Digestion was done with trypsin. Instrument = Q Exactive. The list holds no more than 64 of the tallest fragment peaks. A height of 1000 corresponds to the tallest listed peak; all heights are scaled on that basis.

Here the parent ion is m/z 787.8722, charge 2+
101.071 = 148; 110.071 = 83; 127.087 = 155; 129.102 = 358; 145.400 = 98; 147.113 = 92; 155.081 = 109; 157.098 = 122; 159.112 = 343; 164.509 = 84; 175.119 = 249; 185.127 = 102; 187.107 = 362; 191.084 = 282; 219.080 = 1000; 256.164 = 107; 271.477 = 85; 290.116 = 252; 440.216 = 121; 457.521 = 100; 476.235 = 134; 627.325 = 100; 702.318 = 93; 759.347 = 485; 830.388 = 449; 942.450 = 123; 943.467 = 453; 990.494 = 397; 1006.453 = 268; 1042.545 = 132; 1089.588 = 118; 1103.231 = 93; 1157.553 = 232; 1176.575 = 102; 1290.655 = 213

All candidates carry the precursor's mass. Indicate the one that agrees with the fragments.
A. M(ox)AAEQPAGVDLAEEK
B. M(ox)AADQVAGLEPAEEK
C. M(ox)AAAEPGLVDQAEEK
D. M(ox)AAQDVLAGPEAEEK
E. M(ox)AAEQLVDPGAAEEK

Result: D, M(ox)AAQDVLAGPEAEEK. The b and y ions that match come to 4 for A, 7 for B, 4 for C, 10 for D and 4 for E.

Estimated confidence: firm
Interpreted peaks: imm. Q (101.071), y1-H2O (129.102), y1 (147.113), b2-CH4SO (155.081), internal-LA (185.127), a2 (191.084), b2 (219.080), b3 (290.116), y4 (476.235), y6 (702.318), y7 (759.347), y8 (830.388), y9 (943.467), y10 (1042.545), y11 (1157.553)